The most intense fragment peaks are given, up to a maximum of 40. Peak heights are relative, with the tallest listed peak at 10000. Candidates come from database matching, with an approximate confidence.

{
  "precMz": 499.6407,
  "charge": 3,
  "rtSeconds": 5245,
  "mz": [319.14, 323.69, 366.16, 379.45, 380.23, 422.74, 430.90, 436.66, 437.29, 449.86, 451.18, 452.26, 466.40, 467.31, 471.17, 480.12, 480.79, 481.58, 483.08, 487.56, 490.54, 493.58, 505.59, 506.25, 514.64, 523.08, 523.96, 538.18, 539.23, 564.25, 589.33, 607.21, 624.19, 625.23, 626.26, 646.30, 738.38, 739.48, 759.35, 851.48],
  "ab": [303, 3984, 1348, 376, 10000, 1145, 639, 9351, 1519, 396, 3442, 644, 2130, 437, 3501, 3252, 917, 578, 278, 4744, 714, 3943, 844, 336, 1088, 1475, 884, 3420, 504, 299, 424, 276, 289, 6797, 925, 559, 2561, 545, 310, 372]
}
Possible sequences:
- (+304.21)-GHFLLSSK(+304.21): high, 99%
Elemental formula: C57[13C]14H115N13[15N]4O17
Calculated monoisotopic mass: 1495.9008 Da
Error: -0.3 ppm
Protein's organism: Homo sapiens
Precursor neutral mass: 1495.900 Da
Ions assigned:
380.23 → b4++
436.66 → b5++
625.23 → y3
323.69 → b3++
493.58 → precursor-H2O+++
471.17 → a2
451.18 → y1
538.18 → y2
480.12 → b6++
738.38 → y4
514.64 → b7-H2O++
626.26 → y3 isotope
452.26 → y1 isotope
646.30 → b3
739.48 → y4 isotope
539.23 → y2 isotope
851.48 → y5
759.35 → b4
607.21 → y3-H2O

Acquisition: Species: Homo sapiens. Conditions of this sample: strain: THP-1; material: cells, anti-FLAG immunoprecipitate; treatment: anti-FLAG pull-down; mixed bait: parental, FLAG-KANSL2, FLAG-KANSL3, FLAG-KAT8. Protease used: trypsin. MS2 spectra: CID, acquired on Orbitrap Fusion Lumos. Expect fragment mass errors of up to 0.5 m/z.